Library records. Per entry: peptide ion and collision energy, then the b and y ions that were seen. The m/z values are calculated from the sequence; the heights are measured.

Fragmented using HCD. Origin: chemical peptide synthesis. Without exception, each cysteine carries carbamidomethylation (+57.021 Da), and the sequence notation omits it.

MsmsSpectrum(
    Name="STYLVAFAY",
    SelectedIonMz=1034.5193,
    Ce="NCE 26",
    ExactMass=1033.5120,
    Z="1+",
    mz_values=[465.234, 635.340, 564.303, 352.150, 782.408, 853.445, 570.292, 253.118, 400.187, 471.224, 846.440],
    intensity_values=[100, 73, 66, 44, 33, 22, 10, 7, 7, 6, 1],
    annotation=["b4", "b6", "b5", "b3", "b7", "b8", "y5", "y2", "y3", "y4", "y7"]
)

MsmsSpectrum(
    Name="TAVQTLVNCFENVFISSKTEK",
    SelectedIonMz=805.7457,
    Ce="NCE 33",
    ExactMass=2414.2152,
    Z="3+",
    mz_values=[173.092, 939.515, 679.362, 792.446, 1152.626, 272.160, 851.909, 377.203, 1038.583, 1281.668, 1008.509, 1428.737, 592.330, 901.443, 794.887, 957.985, 1702.811, 1588.768, 147.113, 505.298, 400.219, 501.267, 276.155, 1072.538, 1801.879, 470.261, 614.351, 641.338, 713.419, 576.817, 987.493, 1122.073],
    intensity_values=[100, 79, 72, 38, 27, 24, 24, 22, 22, 22, 20, 17, 15, 15, 10, 10, 10, 9, 8, 8, 7, 7, 5, 5, 5, 4, 4, 4, 4, 3, 3, 3],
    annotation=["b2", "y8", "y6", "y7", "y10", "b3", "y14^2", "y3", "y9", "y11", "y17^2", "y12", "y5", "y15^2", "y13^2", "y16^2", "y14", "y13", "y1", "y4", "b4", "b5", "y2", "y18^2", "y15", "y8^2", "b6", "y11^2", "b7", "y10^2", "b9", "y19^2"]
)

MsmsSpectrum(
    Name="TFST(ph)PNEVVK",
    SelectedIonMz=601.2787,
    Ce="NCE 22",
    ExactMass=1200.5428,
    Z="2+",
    mz_values=[953.434, 249.123, 685.388, 477.221, 147.113, 550.755, 336.155, 866.402, 246.181, 517.169, 1055.444, 345.250],
    intensity_values=[100, 51, 40, 15, 13, 13, 8, 8, 7, 7, 5, 4],
    annotation=["y8", "b2", "y6", "y8^2", "y1", "y9^2", "b3", "y7", "y2", "b4", "b9", "y3"]
)

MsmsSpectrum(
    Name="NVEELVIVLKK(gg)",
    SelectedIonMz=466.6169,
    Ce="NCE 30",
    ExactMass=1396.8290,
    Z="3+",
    mz_values=[601.403, 714.487, 502.335, 389.251, 214.119, 472.204, 813.556, 585.288, 261.156, 684.356, 343.161, 926.640, 301.205, 357.747, 797.440, 642.400],
    intensity_values=[100, 96, 70, 50, 41, 35, 32, 29, 25, 18, 15, 9, 5, 4, 4, 3],
    annotation=["y4", "y5", "y3", "y2", "b2", "b4", "y6", "b5", "y1", "b6", "b3", "y7", "y4^2", "y5^2", "b7", "y10^2"]
)

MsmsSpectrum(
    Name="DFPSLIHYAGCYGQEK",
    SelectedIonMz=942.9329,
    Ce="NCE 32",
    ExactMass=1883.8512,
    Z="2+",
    mz_values=[1212.510, 1075.451, 811.885, 912.388, 841.351, 1325.594, 606.759, 461.235, 885.419, 263.103, 560.271, 810.414, 276.155, 624.299, 673.356, 447.187, 973.478, 1525.710, 663.301, 147.113, 1622.763, 360.155, 784.329, 1044.515, 1261.567, 1438.678, 1609.710, 719.843, 763.359, 1481.652, 404.214, 1101.536],
    intensity_values=[100, 77, 69, 61, 44, 31, 29, 25, 18, 15, 14, 13, 12, 12, 12, 11, 11, 11, 9, 8, 8, 7, 7, 6, 5, 5, 5, 3, 3, 3, 2, 2],
    annotation=["y10", "y9", "y14^2", "y8", "y7", "y11", "y10^2", "y4", "y15^2", "b2", "b5", "b7", "y2", "y5", "b6", "b4", "b8", "y13", "y11^2", "y1", "y14", "b3", "y6", "b9", "b11", "y12", "b14", "y12^2", "y13^2", "b13", "y3", "b10"]
)

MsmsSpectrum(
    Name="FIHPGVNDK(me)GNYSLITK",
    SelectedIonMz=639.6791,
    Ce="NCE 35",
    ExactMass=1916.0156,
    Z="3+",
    mz_values=[398.219, 760.409, 248.160, 147.113, 711.883, 361.245, 722.354, 678.838, 895.488, 1037.599, 474.329, 683.372, 597.307, 828.939, 1422.759, 778.896, 1266.669, 561.361, 261.160, 633.838, 724.424, 1152.626],
    intensity_values=[100, 84, 76, 36, 19, 15, 10, 8, 8, 8, 7, 6, 5, 5, 5, 4, 4, 3, 2, 2, 2, 2],
    annotation=["b3", "y14^2", "y2", "y1", "y13^2", "y3", "b13^2", "b12^2", "y8", "y9", "y4", "y12^2", "b11^2", "y15^2", "y13", "b14^2", "y11", "y5", "b2", "y11^2", "y6", "y10"]
)

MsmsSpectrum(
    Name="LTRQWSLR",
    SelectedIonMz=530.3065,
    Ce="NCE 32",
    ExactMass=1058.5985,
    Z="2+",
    mz_values=[175.119, 689.373, 885.494, 772.410, 561.314, 371.240, 375.235, 215.139, 685.378, 288.203, 473.764, 423.241, 499.299, 386.709, 443.251],
    intensity_values=[100, 37, 29, 24, 22, 19, 16, 14, 11, 10, 10, 8, 6, 5, 3],
    annotation=["y1", "y5", "b7", "b6", "y4", "b3", "y3", "b2", "b5", "y2", "y7^2", "y6^2", "b4", "b6^2", "b7^2"]
)

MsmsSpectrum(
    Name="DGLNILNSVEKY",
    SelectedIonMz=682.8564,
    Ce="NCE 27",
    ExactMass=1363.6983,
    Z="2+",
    mz_values=[852.446, 400.183, 739.362, 1079.573, 513.267, 310.176, 286.140, 965.530, 439.219, 625.319, 626.351, 182.081, 538.287, 173.056, 1055.537, 540.290, 596.832, 827.426, 926.494],
    intensity_values=[100, 54, 48, 44, 37, 35, 31, 31, 19, 18, 12, 10, 8, 6, 6, 5, 4, 3, 2],
    annotation=["y7", "b4", "y6", "y9", "b5", "y2", "b3", "y8", "y3", "y5", "b6", "y1", "y4", "b2", "b10", "y9^2", "y10^2", "b8", "b9"]
)

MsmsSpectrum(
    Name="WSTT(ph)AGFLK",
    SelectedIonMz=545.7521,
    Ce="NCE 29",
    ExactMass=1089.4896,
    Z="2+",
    mz_values=[904.418, 535.324, 464.287, 147.113, 817.386, 274.119, 260.197, 407.265, 716.338],
    intensity_values=[100, 57, 56, 49, 34, 26, 25, 13, 11],
    annotation=["y8", "y5", "y4", "y1", "y7", "b2", "y2", "y3", "y6"]
)

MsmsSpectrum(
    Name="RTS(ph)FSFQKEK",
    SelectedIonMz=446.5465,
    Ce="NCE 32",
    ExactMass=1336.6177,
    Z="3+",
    mz_values=[404.250, 532.309, 258.156, 679.377, 147.113, 340.192, 766.409, 276.155, 383.708, 659.255, 266.658],
    intensity_values=[100, 97, 95, 93, 81, 43, 42, 40, 22, 8, 6],
    annotation=["y3", "y4", "b2", "y5", "y1", "y5^2", "y6", "y2", "y6^2", "b5", "y4^2"]
)

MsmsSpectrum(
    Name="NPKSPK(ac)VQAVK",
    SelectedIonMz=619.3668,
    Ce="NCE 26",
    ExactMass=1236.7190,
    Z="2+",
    mz_values=[513.819, 898.536, 811.504, 562.345, 340.198, 427.230, 496.780, 1026.631, 147.113, 461.261, 212.103, 246.181, 406.255, 1091.621, 445.277, 992.552, 317.218, 546.314, 449.771, 793.457, 544.345, 397.232, 694.388, 714.451, 921.515],
    intensity_values=[100, 83, 62, 57, 19, 19, 19, 13, 12, 9, 7, 7, 7, 7, 6, 6, 5, 5, 4, 4, 3, 2, 2, 2, 2],
    annotation=["y9^2", "y8", "y7", "y10^2", "b3", "b4", "b9^2", "y9", "y1", "b8^2", "b2", "y2", "y7^2", "b10", "y4", "b9", "y3", "b10^2", "y8^2", "b7", "y5", "b7^2", "b6", "y6", "b8"]
)

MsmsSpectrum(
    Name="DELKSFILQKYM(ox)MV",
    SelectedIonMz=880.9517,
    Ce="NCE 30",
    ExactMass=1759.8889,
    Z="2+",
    mz_values=[245.077, 702.375, 687.320, 928.463, 358.161, 815.379, 833.440, 1275.648, 396.162, 573.288, 756.892, 758.917, 1041.547, 683.374, 720.356, 822.412, 946.524, 1074.583, 249.127, 559.225, 823.438, 1188.616, 1202.678, 486.256],
    intensity_values=[100, 52, 48, 43, 33, 33, 33, 33, 29, 29, 24, 24, 24, 19, 19, 19, 19, 19, 14, 14, 14, 14, 14, 10],
    annotation=["b2", "y11^2", "y5", "y7", "b3", "y6", "b7", "y10", "y3", "b5", "b12^2", "y12^2", "y8", "b11^2", "b6", "b13^2", "b8", "b9", "y2", "y4", "y13^2", "y9", "b10", "b4"]
)

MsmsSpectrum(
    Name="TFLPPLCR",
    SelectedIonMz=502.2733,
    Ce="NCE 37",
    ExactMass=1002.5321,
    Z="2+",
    mz_values=[642.339, 545.286, 249.123, 321.673, 755.423, 175.119, 273.147, 448.234, 335.150, 362.207],
    intensity_values=[100, 52, 50, 35, 23, 15, 13, 5, 3, 1],
    annotation=["y5", "y4", "b2", "y5^2", "y6", "y1", "y4^2", "y3", "y2", "b3"]
)

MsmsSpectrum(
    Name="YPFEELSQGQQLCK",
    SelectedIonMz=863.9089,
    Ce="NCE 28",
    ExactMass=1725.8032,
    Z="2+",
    mz_values=[948.457, 782.377, 307.143, 733.366, 1061.541, 1466.694, 1190.583, 1319.626, 261.123, 420.228, 537.234, 666.277, 779.361, 861.425, 147.113, 408.192, 548.286, 994.452, 1307.590, 866.393, 1179.532, 1420.674, 676.345, 733.851, 1563.747, 1051.473, 1580.705, 595.795],
    intensity_values=[100, 74, 71, 59, 53, 45, 44, 41, 38, 30, 29, 26, 26, 23, 19, 18, 17, 11, 9, 8, 8, 8, 6, 6, 5, 4, 2, 1],
    annotation=["y8", "y13^2", "y2", "y6", "y9", "y12", "y10", "y11", "b2", "y3", "b4", "b5", "b6", "y7", "y1", "b3", "y4", "b8", "b11", "b7", "b10", "b12", "y5", "y12^2", "y13", "b9", "b13", "y10^2"]
)